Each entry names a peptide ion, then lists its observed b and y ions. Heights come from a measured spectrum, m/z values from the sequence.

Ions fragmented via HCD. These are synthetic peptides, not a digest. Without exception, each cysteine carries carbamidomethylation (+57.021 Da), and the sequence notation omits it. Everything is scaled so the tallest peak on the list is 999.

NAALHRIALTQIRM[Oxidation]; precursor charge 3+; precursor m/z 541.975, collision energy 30
(186.087, 400) "b2";(257.124, 280) "b3";(332.188, 60) "b6^2";(332.676, 40) "y5^2";(370.208, 20) "b4";(388.730, 60) "b7^2";(424.248, 160) "b8^2";(435.238, 60) "y3";(480.791, 60) "b9^2";(559.329, 140) "y9^2"
(563.297, 100) "y4";(627.859, 639) "y10^2";(664.345, 160) "y5";(684.401, 659) "y11^2";(719.919, 999) "y12^2";(755.438, 160) "y13^2";(777.429, 100) "y6";(847.490, 20) "b8";(848.466, 60) "y7"

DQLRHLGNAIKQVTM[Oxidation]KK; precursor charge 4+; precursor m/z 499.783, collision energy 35
(147.113, 431) "y1";(244.093, 189) "b2";(275.208, 137) "y2";(325.672, 200) "b5^2";(375.713, 63) "y6^2";(382.214, 126) "b6^2";(410.725, 116) "b7^2";(422.243, 116) "y3";(439.760, 84) "y7^2";(449.599, 42) "y12^3"
(458.925, 137) "b12^3";(467.746, 568) "b8^2";(491.948, 42) "b13^3";(495.285, 137) "y13^3";(503.265, 999) "b9^2";(513.278, 158) "b4";(523.291, 294) "y4";(531.821, 42) "y9^2";(547.319, 74) "y14^3";(559.807, 189) "b10^2"
(585.014, 200) "y15^3";(588.842, 53) "y10^2";(617.353, 252) "y11^2";(622.359, 252) "y5";(623.854, 105) "b11^2";(650.337, 347) "b5";(673.895, 32) "y12^2";(687.884, 42) "b12^2";(750.418, 105) "y6";(878.513, 53) "y7"
(934.485, 21) "b8";(1005.522, 42) "b9";(1118.607, 42) "b10"

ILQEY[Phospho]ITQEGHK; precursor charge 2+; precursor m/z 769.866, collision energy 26
(147.113, 80) "y1";(227.175, 260) "b2";(284.172, 30) "y2";(341.193, 180) "y3";(355.234, 300) "b3";(470.236, 220) "y4";(484.277, 110) "b4";(592.753, 30) "y9^2";(598.294, 160) "y5";(656.782, 999) "y10^2"
(699.342, 539) "y6";(713.324, 759) "y11^2";(727.306, 240) "b5";(812.426, 310) "y7";(840.390, 110) "b6";(941.438, 30) "b7";(1055.456, 410) "y8";(1069.497, 70) "b8";(1184.498, 709) "y9";(1198.539, 30) "b9"
(1312.557, 120) "y10"

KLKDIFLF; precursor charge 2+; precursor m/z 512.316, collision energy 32
(166.086, 999) "y1";(242.186, 80) "b2";(279.170, 480) "y2";(299.700, 20) "b5^2";(370.281, 80) "b3";(373.234, 200) "b6^2";(429.776, 80) "b7^2";(485.308, 110) "b4";(598.392, 340) "b5";(745.461, 949) "b6"
(782.445, 60) "y6";(858.545, 400) "b7";(895.529, 40) "y7"